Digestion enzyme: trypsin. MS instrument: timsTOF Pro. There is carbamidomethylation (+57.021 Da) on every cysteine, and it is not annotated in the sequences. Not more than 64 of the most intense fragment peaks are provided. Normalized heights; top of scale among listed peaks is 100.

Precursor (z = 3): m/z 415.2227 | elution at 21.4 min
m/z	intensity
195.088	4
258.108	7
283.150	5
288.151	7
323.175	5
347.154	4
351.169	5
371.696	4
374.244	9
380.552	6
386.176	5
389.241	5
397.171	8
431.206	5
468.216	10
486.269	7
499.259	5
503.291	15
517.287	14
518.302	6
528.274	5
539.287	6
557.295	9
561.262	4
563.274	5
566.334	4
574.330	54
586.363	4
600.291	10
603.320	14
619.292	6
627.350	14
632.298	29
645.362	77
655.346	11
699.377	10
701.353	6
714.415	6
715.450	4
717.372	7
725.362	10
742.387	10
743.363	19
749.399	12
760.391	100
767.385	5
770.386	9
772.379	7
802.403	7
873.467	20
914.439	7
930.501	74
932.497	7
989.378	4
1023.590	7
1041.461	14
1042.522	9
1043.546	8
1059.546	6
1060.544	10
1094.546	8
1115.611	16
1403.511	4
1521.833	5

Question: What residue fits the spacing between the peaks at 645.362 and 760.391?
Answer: Peak-to-peak difference 115.029; matches aspartate (D), residue mass 115.027.

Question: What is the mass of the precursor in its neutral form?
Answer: By the relation M = (m/z − 1.00728) × 3, M is 1242.646 Da.

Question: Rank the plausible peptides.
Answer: IAEGLDAAERAK (0.99)

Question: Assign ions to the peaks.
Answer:
mz,ion
258.11,internal-AEG
371.70,y7-H2O++
374.24,y3
486.27,y4-NH3
503.29,y4
557.30,y5-NH3
574.33,y5
627.35,y6-H2O
645.36,y6
742.39,y7-H2O
743.36,y7-NH3
760.39,y7
873.47,y8
930.50,y9
1042.52,y10-NH3
1059.55,y10

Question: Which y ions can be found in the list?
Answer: y3, y4, y5, y6, y7, y8, y9 and y10.

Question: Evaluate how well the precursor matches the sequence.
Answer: That is an error of -8.5 ppm, since the calculated m/z is 415.2262.

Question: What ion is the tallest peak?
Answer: What appears at m/z 760.391 is y7, namely the last 7 residues (DAAERAK), charge 1+.

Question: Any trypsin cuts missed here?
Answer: Missed cleavage count: 1; located after R10.